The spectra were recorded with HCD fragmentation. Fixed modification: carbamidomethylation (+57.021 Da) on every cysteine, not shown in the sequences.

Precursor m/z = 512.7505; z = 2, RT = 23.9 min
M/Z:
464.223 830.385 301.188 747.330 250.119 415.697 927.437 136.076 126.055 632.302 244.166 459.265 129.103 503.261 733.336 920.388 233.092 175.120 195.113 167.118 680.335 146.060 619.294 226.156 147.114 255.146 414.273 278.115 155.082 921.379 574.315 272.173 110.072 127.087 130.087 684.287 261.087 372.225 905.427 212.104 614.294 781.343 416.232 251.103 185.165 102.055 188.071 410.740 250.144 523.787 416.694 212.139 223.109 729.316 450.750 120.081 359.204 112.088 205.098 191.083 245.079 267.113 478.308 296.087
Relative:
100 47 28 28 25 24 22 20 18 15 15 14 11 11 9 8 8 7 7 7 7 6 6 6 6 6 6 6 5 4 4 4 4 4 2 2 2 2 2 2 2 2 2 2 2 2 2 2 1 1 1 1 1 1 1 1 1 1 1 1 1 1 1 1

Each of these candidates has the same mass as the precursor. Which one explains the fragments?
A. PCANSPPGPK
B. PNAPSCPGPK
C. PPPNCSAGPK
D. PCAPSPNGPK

Option C: PPPNCSAGPK. Match counts for b and y ions: 6 for A, 7 for B, 11 for C and 6 for D.

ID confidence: high, 99%
What each peak is: 464.223 y9^2+ | 830.385 y8 | 301.188 y3 | 415.697 y8^2+ | 927.437 y9 | 244.166 y2 | 129.103 y1-18 | 733.336 y7 | 195.113 b2 | 167.118 a2 | 619.294 y6 | 226.156 y2-18 | 147.114 y1 | 155.082 internal GP | 127.087 internal GP-28 | 130.087 y1-17 | 372.225 y4 | 212.104 internal PN